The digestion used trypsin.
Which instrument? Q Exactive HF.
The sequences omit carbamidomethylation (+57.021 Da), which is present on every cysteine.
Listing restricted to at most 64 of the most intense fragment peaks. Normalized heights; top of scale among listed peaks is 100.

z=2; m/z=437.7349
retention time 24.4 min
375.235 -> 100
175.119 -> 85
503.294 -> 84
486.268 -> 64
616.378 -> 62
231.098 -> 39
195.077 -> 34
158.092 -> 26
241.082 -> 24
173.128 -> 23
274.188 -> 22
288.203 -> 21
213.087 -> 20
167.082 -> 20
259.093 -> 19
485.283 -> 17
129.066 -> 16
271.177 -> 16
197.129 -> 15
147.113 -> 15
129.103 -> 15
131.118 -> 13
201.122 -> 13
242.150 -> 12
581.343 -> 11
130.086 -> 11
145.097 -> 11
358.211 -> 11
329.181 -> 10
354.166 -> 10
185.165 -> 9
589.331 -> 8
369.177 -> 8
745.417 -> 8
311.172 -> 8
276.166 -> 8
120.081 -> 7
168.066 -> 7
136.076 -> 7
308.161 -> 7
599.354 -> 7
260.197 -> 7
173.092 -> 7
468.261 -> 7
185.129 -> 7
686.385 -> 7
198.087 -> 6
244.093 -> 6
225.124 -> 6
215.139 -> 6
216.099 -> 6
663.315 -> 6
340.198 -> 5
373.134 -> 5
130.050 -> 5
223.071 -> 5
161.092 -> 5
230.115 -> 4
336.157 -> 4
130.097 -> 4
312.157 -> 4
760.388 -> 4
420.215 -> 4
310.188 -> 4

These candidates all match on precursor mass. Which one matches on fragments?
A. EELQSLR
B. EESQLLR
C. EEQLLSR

Answer: A
The b and y ions that match come to 7 for A, 5 for B and 5 for C.

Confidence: almost certain, 99%
Fragment annotation: 175.12 y1, 288.20 y2, 375.24 y3, 503.29 y4, 616.38 y5, 745.42 y6, 259.09 b2, 158.09 y1-NH3, 271.18 y2-NH3, 358.21 y3-NH3, 485.28 y4-H2O, 486.27 y4-NH3, 599.35 y5-NH3, 241.08 b2-H2O, 354.17 b3-H2O, 231.10 a2, 173.13 internal-SL-CO, 198.09 internal-QS-H2O, 201.12 internal-SL, 216.10 internal-QS, 242.15 internal-LQ, 311.17 internal-LQS-H2O, 329.18 internal-LQS